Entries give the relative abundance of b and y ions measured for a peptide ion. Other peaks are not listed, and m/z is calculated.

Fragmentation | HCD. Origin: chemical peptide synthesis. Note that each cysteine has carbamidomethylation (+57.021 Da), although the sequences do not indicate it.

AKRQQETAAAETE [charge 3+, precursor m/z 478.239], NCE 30
148.060 9 y1
200.139 6 b2
242.653 4 b4(2+)
249.108 15 y2
306.682 9 b5(2+)
356.240 9 b3
371.204 30 b6(2+)
421.728 2 b7(2+)
457.246 21 b8(2+)
492.765 26 b9(2+)
528.283 51 b10(2+)
592.805 100 b11(2+)
612.358 13 b5
643.328 9 b12(2+)
741.400 28 b6
842.448 4 b7
913.485 4 b8
1055.559 4 b10
1184.602 2 b11

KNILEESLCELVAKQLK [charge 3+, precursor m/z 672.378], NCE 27
147.113 7 y1
260.197 3 y2
343.732 3 y6(2+)
356.229 15 b3
388.255 3 y3
400.274 4 y7(2+)
464.261 1 b8(2+)
469.313 6 b4
516.350 5 y4
544.276 3 b9(2+)
544.810 6 y9(2+)
587.388 16 y5
598.356 4 b5
601.352 1 y10(2+)
608.798 5 b10(2+)
644.868 6 y11(2+)
665.340 4 b11(2+)
686.456 17 y6
709.390 9 y12(2+)
727.398 5 b6
773.911 27 y13(2+)
799.540 6 y7
814.430 9 b7
830.453 100 y14(2+)
878.469 5 b15(2+)
886.995 12 y15(2+)
927.515 8 b8
928.583 9 y8
935.011 3 b16(2+)
1087.545 2 b9
1088.613 8 y9
1216.588 6 b10

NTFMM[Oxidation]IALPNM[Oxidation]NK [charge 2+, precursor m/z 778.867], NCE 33
147.113 8 y1
216.098 24 b2
261.156 8 y2
363.166 26 b3
408.191 8 y3
494.207 9 b4
522.234 6 y4
619.287 100 y5
641.242 4 b5
732.371 20 y6
754.326 3 b6
803.408 31 y7
825.363 2 b7
916.492 16 y8
1063.527 9 y9
1194.568 5 y10
1296.578 3 b11